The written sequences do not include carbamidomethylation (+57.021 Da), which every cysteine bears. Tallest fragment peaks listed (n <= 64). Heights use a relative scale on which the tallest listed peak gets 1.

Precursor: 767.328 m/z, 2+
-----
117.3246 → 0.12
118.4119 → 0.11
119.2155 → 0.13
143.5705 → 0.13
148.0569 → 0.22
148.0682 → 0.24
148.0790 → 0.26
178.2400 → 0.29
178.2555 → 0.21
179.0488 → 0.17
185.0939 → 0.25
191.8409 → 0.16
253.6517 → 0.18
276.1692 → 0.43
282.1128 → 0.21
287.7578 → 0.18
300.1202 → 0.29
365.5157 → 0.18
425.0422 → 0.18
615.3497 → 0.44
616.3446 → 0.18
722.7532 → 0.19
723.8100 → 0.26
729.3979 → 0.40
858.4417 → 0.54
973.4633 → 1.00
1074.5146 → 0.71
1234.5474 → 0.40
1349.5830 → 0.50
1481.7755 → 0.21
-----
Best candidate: SPDCTN[+0.9840]ENPLETR
Reliability: high, 99%
Organism: Caenorhabditis elegans
Assigned peaks:
973.4633,y8
1074.5146,y9
858.4417,y7
1349.5830,y11
615.3497,y5
276.1692,y2
1234.5474,y10
729.3979,y6
300.1202,b3
723.8100,y12²⁺
185.0939,b2
282.1128,b3-H2O

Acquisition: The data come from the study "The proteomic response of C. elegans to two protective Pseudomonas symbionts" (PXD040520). The sample was obtained from Caenorhabditis elegans. Sample conditions: material: whole body; genotype: wild type; treatment: Pseudomonas lurida MYb11; time: 12 h post L4 (young adult); medium: peptone-free medium plates. Protease for the digest: trypsin. Fragmentation by HCD; spectra measured on Orbitrap Fusion Lumos.